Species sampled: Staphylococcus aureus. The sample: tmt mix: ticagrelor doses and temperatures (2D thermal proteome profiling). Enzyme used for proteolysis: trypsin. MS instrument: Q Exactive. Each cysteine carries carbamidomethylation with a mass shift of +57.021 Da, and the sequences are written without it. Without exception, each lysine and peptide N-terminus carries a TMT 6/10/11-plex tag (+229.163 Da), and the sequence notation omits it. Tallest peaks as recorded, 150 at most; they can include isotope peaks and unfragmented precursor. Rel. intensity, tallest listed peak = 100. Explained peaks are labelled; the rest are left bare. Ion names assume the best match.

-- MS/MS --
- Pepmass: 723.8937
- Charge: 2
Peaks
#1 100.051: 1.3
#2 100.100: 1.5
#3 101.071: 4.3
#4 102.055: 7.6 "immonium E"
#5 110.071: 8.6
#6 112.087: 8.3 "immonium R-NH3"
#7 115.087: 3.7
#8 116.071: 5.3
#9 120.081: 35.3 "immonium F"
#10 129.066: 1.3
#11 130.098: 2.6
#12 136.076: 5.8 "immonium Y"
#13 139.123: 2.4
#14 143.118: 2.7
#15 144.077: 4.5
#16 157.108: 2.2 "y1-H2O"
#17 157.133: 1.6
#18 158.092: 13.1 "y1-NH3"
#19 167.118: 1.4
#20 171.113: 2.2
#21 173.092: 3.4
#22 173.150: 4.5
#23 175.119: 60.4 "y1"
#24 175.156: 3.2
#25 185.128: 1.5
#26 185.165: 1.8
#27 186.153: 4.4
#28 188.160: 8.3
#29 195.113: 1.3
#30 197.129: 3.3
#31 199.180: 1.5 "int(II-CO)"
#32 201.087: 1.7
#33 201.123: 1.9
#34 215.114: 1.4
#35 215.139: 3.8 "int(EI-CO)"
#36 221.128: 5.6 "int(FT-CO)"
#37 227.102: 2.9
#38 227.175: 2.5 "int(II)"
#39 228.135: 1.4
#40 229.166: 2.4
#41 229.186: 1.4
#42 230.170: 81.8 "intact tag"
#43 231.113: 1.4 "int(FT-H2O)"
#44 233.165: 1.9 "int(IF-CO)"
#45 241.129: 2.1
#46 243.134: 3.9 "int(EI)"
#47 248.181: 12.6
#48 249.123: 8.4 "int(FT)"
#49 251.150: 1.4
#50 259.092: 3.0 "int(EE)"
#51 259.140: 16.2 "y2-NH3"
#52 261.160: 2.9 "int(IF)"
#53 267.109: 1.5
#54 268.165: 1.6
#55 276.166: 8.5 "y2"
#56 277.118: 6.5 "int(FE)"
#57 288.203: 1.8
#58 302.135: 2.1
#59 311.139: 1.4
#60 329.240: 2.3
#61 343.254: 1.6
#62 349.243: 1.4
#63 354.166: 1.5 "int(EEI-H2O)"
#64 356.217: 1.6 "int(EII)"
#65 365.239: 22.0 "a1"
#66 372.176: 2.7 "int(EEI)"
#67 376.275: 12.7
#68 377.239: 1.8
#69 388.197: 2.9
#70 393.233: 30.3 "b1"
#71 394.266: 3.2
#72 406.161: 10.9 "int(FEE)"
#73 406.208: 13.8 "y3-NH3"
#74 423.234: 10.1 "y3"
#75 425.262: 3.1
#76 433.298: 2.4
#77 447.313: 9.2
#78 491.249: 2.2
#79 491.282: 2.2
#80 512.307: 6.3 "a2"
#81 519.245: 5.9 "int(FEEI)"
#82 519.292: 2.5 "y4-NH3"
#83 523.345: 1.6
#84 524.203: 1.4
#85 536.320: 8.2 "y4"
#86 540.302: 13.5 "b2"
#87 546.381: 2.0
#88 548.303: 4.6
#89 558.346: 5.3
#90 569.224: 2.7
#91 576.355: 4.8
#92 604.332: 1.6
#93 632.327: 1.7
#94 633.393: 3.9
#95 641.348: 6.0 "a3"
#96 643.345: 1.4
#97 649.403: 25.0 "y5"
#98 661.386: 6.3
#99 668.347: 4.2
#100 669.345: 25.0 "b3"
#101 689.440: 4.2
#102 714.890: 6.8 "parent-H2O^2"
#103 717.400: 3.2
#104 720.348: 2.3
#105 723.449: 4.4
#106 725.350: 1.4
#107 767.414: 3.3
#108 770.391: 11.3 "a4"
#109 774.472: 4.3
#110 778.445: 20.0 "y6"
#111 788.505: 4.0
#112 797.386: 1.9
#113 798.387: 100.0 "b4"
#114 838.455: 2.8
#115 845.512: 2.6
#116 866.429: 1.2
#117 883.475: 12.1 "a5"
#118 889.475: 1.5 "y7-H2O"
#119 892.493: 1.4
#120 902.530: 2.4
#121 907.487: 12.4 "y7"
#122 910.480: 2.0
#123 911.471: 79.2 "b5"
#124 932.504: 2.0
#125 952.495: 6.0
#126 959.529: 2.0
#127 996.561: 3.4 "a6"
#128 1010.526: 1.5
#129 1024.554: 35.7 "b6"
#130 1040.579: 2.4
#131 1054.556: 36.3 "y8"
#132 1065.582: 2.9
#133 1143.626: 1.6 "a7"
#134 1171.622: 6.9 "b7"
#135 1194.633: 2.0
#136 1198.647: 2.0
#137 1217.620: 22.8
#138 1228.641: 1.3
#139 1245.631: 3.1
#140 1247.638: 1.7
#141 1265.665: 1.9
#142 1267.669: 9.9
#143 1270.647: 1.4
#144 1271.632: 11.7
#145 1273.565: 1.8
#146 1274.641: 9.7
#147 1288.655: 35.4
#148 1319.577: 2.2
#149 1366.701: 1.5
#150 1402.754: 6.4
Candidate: YFEEIIFTR, probability 0.99
Molecular formula: C67[13C]4H104N13[15N]O18
Theoretical neutral mass: 1445.7758 Da
Precursor error: -2.0 ppm
Bonds covered: 8 of 8
From protein: Probable cysteine desulfurase (csd, P63518)
Species: Staphylococcus aureus